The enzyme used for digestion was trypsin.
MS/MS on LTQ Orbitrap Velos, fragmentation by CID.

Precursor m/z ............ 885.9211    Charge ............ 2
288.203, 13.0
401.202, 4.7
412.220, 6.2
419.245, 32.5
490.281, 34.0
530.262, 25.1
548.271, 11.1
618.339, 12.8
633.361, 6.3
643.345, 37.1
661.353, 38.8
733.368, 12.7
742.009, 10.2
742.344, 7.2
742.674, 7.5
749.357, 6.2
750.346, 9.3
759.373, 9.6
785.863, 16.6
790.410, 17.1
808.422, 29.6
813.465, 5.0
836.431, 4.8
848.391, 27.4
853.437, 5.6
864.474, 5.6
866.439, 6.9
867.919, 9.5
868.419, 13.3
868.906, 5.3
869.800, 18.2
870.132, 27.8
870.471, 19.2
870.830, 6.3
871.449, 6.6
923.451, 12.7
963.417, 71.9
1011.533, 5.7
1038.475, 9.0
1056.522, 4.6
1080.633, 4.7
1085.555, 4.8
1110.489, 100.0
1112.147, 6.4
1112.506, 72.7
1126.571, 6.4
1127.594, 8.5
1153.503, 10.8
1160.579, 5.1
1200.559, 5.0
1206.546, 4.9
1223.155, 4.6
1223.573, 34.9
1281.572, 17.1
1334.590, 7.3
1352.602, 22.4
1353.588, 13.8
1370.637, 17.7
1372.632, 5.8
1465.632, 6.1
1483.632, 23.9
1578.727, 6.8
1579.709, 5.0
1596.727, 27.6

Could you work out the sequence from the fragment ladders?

Taking the precursor at m/z 885.9211 with its charge of 2+, we get a neutral mass of 1769.828 Da.

From the C-terminus, the y series, with water plus one proton (19.018) as its origin:
y2 288.203: +269.185 = a gap that could be L/I + R
y3 419.245: +131.042 = M
y4 490.281: +71.036 = A
y5 618.339: +128.058 = Q
y6 733.368: +115.029 = D
y7 848.391: +115.023 = D
y8 963.417: +115.026 = D
y9 1110.489: +147.072 = F
y10 1223.573: +113.084 = L/I
y11 1370.637: +147.064 = F
Gap between the last y ion and the whole peptide (MH+): 400.20 = a gap (residues unknown)

b ions: N-terminus first, starting mass one proton (1.007):
b? 401.202: +400.195 = a gap (residues unknown)
b? 548.271: +147.069 = F
b? 661.353: +113.082 = L/I
b? 808.422: +147.069 = F
b? 923.451: +115.029 = D
b? 1038.475: +115.024 = D
b? 1153.503: +115.028 = D
b? 1281.572: +128.069 = Q
b? 1352.602: +71.030 = A
b? 1483.632: +131.030 = M
b? 1596.727: +113.095 = L/I
The whole peptide (MH+ - H2O) lies 156.10 above the last b ion, matching R

What the steps support is [gap 400.195]FLFDDDQAMLR; they leave the rest open. Mass does not tell L from I, so L stands for either.

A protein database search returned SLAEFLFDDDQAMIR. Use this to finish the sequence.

400.195: SLAE, 400.196 by calculation
Its calculated mass is 1769.829 Da, and the precursor gives 1769.828.

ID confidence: 0.99
Peak annotations:
ion	m/z
y2	288.203
y3	419.245
y4	490.281
y5	618.339
y6	733.368
y7	848.391
y8	963.417
y9	1110.489
y10	1223.573
y11	1370.637
y12++	750.346
y13++	785.863
b4	401.202
b5	548.271
b6	661.353
b7	808.422
b8	923.451
b9	1038.475
b10	1153.503
b11	1281.572
b12	1352.602
b13	1483.632
b14	1596.727
y10-NH3	1206.546
b5-H2O	530.262
b6-H2O	643.345
b7-H2O	790.410
b12-H2O	1334.590
b13-H2O	1465.632
b14-H2O	1578.727
b14-NH3	1579.709
a6	633.361